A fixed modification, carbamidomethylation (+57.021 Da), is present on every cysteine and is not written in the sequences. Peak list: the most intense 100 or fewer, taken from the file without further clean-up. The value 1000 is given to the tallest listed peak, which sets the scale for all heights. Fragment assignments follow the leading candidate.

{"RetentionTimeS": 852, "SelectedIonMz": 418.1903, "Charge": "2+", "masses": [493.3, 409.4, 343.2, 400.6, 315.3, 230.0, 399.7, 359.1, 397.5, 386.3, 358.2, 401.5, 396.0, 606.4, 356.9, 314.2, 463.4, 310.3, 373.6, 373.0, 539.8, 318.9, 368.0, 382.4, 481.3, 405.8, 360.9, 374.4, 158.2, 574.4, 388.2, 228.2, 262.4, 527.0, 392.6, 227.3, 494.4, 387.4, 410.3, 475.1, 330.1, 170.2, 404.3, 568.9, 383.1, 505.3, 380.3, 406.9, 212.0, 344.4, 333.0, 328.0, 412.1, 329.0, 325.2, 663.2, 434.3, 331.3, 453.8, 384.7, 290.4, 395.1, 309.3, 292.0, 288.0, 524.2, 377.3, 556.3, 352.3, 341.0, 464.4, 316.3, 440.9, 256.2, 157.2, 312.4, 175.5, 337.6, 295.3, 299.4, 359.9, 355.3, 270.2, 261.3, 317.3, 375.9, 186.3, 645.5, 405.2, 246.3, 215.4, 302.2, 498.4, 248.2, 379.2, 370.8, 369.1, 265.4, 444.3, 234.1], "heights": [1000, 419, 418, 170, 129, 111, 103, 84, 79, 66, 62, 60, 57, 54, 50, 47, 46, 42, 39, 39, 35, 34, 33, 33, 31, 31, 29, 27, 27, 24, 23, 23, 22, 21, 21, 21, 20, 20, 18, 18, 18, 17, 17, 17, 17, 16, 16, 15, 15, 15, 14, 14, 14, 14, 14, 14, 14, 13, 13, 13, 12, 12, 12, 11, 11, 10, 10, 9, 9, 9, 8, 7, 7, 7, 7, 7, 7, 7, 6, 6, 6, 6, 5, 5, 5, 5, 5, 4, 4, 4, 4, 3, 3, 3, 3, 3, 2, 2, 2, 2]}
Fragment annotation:
493.3: y4+
606.4: y5+
230.0: b3+
343.2: b4+
574.4: b6+
158.2: y1-NH3+
315.3: a4+
409.4: precursor-H2O++
494.4: y4+ 13C
Call: DGGIACSR (probable, 95%)
Chemical formula: C31H54N12O13S; Calculated mass: 834.3654 Da; Explained intensity: 53%; Protein: Uncharacterized protein (BN1708_006196, A0A0G4MIG0); Position in protein: 284-291; Organism: Verticillium longisporum; Stretches of unproven order: D1-G3, A5-C6, S7-R8

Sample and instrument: The sample was prepared from Verticillium longisporum. The sample: strain: Vl43; material: culture supernatant (exoproteome); medium: simulated xylem medium; time: 4 days in test medium after 4 days pre-culture. Protease for the digest: trypsin. The instrument in this experiment was LTQ Orbitrap Velos; ions were fragmented by CID. Fragment masses are of low resolution, good to about 0.5 m/z.